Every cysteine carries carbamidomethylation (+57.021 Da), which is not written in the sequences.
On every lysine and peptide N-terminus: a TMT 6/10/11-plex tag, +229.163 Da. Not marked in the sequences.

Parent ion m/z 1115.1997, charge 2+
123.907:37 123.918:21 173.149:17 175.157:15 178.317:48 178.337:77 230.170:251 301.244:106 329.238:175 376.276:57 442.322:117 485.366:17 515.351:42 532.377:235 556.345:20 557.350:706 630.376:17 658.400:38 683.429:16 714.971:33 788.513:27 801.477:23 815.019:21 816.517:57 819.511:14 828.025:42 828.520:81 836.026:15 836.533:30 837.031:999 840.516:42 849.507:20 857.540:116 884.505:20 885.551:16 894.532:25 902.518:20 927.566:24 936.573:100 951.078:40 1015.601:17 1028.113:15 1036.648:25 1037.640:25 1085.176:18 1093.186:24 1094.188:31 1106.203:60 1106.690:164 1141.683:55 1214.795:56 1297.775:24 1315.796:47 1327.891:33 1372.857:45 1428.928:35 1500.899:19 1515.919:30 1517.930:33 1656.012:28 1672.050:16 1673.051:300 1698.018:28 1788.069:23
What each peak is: 376.276 (y1 +K), 532.377 (y2 +R), 857.540 (y5 +PLD), 1214.795 (y6 +K), 1327.891 (y7 +I), 1428.928 (y8 +T), 714.971 (y8 2+), 1673.051 (y10 +PF), 837.031 (y10 2+), 1788.069 (y11 +D), 894.532 (y11 2+), 951.078 (y12 2+ +L), 329.238 (b1 +V), 442.322 (b2 +L), 557.350 (b3 +D), 801.477 (b5 +PF), 902.518 (b6 +T), 1015.601 (b7 +I), 1372.857 (b8 +K), 1698.018 (b11 +PLD), 849.507 (b11 2+), 927.566 (b12 2+ +R), 515.351 (y2-NH3), 630.376 (y3-NH3), 840.516 (y5-NH3), 1656.012 (y10-NH3), 828.025 (y10-H2O 2+), 828.520 (y10-NH3 2+), 884.505 (b6-H2O), 301.244 (a1), 1106.203 (parent-H2O 2+), 1106.690 (parent-NH3 2+), 683.429 (int(KPLD)), 816.517 (int(PFTIK)), 230.170 (cleaved tag)
Sequence: VLDPFTIKPLDRK, probability 99%
Modifications: only the fixed ones
Calculated monoisotopic mass: 2228.3865 Da
Intensity explained: 82%
Bond coverage: 9 of 12
Residues whose order the peaks leave open: P4-F5, P9-D11

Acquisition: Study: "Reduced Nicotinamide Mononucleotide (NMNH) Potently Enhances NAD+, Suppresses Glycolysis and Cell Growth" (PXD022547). Species of origin: Homo sapiens. Recorded for this sample: material: cultured cells. The enzyme used for digestion was trypsin. Mass spectrometer: Orbitrap Fusion Lumos. Fragmentation method: HCD.